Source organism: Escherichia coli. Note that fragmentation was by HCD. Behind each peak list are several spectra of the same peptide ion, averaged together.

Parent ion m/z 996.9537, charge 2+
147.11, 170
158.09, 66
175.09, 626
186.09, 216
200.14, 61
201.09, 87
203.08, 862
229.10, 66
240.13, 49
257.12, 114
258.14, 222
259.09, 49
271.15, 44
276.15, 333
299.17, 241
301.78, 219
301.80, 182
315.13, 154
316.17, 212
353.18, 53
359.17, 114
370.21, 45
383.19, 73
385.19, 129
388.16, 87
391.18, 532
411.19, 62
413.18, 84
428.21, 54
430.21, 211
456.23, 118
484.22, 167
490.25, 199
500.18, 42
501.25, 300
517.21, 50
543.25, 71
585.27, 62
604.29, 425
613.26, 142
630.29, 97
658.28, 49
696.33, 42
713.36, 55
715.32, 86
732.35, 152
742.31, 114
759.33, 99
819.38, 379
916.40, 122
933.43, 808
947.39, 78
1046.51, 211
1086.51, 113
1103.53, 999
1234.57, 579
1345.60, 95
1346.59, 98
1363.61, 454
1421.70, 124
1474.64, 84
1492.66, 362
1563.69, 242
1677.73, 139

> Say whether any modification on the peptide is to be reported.
No, none to report.

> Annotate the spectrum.
y1 +K	147.11
y2 +E	276.15
y3 +D	391.18
y4 +V	490.25
y5 +N	604.29
y6 +Q	732.35
y7 +S	819.38
y8 +N	933.43
y9 +I	1046.51
y10 +G	1103.53
y11 +M	1234.57
y12 +E	1363.61
y13 +E	1492.66
y14 +A	1563.69
y15 +N	1677.73
b2 +AM	203.08
b3 +L	316.17
b4 +N	430.21
b5 +A	501.25
b6 +E	630.29
b7 +E	759.33
b9 +MG	947.39
y2-H2O	258.14
y6-NH3	715.32
y8-NH3	916.40
y10-NH3	1086.51
y12-H2O	1345.60
y12-NH3	1346.59
y13-H2O	1474.64
b4-NH3	413.18
b5-NH3	484.22
b6-NH3	613.26
b7-NH3	742.31
a2	175.09
NA-CO internal	158.09
NA internal	186.09
AE internal	201.09
EE internal	259.09
LNA internal	299.17
NAE internal	315.13
MLN internal	359.17
LNAE internal	428.21

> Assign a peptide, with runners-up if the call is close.
1. AMLNAEEMGINSQNVDEK [0.99]

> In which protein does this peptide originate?
Putative amino-acid ABC transporter-binding protein YhdW (yhdW, P45766), residues 248 to 265.